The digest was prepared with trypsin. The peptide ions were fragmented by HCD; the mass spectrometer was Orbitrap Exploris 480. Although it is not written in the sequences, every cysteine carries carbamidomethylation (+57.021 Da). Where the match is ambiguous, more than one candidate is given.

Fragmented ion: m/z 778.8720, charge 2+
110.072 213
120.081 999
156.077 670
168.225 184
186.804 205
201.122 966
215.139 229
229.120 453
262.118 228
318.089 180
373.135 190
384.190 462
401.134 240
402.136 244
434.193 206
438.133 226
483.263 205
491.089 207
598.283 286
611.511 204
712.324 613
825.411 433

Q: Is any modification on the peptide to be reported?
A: No modifications to list.

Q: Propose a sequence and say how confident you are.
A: DLFNNQLNDVDLH (prob. 99%)

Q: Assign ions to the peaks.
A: 110.072 (immonium H), 120.081 (immonium F), 156.077 (y1), 201.122 (a2), 229.120 (b2), 262.118 (int FN), 384.190 (y3), 483.263 (y4), 598.283 (y5), 712.324 (y6), 825.411 (y7)

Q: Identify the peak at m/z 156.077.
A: Peak at m/z 156.077, assigned y1: the last residue (H), charge 1+.